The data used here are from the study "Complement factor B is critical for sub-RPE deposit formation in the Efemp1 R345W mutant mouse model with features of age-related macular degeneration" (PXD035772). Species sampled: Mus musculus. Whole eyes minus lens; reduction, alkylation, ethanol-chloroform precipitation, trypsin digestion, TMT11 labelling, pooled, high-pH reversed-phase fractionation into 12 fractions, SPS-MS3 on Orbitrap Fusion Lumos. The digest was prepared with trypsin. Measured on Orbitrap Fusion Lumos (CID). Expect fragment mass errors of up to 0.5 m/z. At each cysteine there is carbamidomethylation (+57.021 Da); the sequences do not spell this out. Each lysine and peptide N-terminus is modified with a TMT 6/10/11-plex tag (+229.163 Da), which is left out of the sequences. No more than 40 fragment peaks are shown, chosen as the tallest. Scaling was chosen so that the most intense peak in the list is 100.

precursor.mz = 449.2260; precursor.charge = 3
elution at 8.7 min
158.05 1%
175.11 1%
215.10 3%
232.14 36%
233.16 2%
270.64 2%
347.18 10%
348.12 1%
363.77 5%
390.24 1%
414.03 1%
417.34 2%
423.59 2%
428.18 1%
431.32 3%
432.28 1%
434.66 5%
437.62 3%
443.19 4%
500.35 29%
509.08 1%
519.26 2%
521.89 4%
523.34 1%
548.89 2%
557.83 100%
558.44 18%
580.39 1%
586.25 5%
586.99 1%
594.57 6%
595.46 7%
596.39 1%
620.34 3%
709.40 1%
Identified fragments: 215.10: y2-NH3, 232.14: y2, 270.64: b3++, 347.18: y3, 363.77: b5++, 500.35: b8++, 519.26: y5, 557.83: b9++, 586.25: b10++, 620.34: y6
Peptide matches:
1. GPRGETGDDGR	0.99
Modified residues: only the fixed ones
Monoisotopic mass: 1344.6585 Da
Precursor error: -1.7 ppm
Share of listed intensity explained: 73%
Bond coverage: 6 of 10
Species: Mus musculus
Observed mass: 1344.656 Da
Order not shown by the fragments: G1-R3, G4-E5, G7-D8